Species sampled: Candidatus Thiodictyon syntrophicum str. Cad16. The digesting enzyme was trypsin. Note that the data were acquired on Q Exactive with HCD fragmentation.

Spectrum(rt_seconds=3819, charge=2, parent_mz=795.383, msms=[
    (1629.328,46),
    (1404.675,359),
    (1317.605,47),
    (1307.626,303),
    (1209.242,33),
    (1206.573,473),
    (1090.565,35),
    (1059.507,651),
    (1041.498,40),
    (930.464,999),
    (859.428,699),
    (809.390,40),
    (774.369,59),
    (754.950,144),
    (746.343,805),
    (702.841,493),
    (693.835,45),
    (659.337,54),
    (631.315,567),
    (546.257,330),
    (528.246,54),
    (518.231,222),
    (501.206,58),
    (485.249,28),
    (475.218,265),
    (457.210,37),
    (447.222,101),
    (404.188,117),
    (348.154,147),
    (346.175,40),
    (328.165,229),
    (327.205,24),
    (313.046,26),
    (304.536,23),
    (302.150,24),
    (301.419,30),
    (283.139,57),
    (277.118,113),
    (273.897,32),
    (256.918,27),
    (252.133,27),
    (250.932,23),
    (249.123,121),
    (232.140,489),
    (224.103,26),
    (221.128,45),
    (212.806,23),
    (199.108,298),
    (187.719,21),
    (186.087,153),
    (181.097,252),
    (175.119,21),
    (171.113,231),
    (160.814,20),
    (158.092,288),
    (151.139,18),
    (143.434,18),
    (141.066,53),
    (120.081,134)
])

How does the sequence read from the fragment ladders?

Precursor m/z 795.383, charge 2+, neutral mass 1588.751 Da.

y series from the C-terminal end, starting value H2O + H+ (19.018):
y1 175.119: +156.101 = R
y2 232.140: +57.021 = G
y4 404.188: +172.048 = a gap that could be D + G
y5 518.231: +114.043 = N
y6 631.315: +113.084 = L/I
y7 746.343: +115.028 = D
y8 859.428: +113.085 = L/I
y9 930.464: +71.036 = A
y10 1059.507: +129.043 = E
y11 1206.573: +147.066 = F
y12 1307.626: +101.053 = T
y13 1404.675: +97.049 = P
End of the y ladder to MH+: 185.08 = a gap that could be A + N, or G + Q

b-ion ladder, read starting at the N-terminus, from a single proton (1.007):
b2 186.087: +185.080 = a gap that could be A + N, or G + Q
b3 283.139: +97.052 = P

Combined: [185.080 Da]PTFEALDLN[172.048 Da]GR. These steps give only the mass of each gap. I and L are not distinguished.

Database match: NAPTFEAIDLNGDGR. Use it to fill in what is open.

Gap 185.080 -> NA (185.080)
Gap 172.048 -> GD (172.048)
The whole peptide comes to 1588.748 Da, against 1588.751 measured.

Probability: 99%
Fragment assignments:
  120.081 immonium F
  158.092 a2
  171.113 int PT-CO
  175.119 y1
  181.097 int PT-H2O
  186.087 b2
  199.108 int PT
  221.128 int TF-CO
  232.140 y2
  249.123 int TF
  277.118 int FE
  283.139 b3
  328.165 int PTF-H2O
  346.175 int PTF
  348.154 int FEA
  404.188 y4
  475.218 int PTFE
  501.206 y5-NH3
  518.231 y5
  546.257 int PTFEA
  631.315 y6
  659.337 int PTFEAI
  693.835 y13-H2O^2
  702.841 y13^2
  746.343 y7
  859.428 y8
  930.464 y9
  1041.498 y10-H2O
  1059.507 y10
  1206.573 y11
  1307.626 y12
  1404.675 y13